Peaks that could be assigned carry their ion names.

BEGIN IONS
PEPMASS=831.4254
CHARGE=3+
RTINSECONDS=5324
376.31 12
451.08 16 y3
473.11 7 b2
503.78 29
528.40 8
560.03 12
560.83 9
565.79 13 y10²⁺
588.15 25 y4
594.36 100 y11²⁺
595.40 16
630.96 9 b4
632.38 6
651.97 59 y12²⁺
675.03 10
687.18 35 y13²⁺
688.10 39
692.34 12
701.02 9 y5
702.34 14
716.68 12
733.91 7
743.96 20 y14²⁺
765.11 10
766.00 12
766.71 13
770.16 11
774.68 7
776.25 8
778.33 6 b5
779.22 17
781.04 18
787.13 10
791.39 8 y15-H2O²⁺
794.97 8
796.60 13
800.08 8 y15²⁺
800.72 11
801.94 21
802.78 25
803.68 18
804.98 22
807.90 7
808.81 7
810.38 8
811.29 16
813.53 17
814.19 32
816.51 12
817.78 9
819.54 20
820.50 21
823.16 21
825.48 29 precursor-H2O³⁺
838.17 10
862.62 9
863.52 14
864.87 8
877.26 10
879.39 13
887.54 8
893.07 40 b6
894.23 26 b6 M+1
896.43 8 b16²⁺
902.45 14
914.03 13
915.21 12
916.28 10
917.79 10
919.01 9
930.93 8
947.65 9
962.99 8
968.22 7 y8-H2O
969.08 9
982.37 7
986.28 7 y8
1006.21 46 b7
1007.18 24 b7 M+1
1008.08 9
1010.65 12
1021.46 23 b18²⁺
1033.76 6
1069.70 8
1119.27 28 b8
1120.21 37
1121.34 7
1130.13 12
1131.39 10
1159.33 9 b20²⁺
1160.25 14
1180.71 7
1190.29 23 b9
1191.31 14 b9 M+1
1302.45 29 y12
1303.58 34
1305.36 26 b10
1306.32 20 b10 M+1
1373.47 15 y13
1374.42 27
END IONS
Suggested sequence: (tmt)-QDGTFDLIAN(deam)GGSALTLHFER
Confidence: 95%
Other contenders: nothing close
Calculated mass: 2491.2546 Da
Mass error: -0.1 ppm
Bonds covered: 14 of 20
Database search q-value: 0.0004
Species: Mus musculus
Residues the ladder does not order: Q1-D2, G3-T4, G12-S13, A14-T16, F19-E20

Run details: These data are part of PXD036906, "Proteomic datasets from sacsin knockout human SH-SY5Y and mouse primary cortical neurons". The sample was obtained from Mus musculus. Enzymatic digestion was performed using trypsin. The fragmentation method was CID. Fragments were measured at unit resolution, so match them within 0.5 m/z.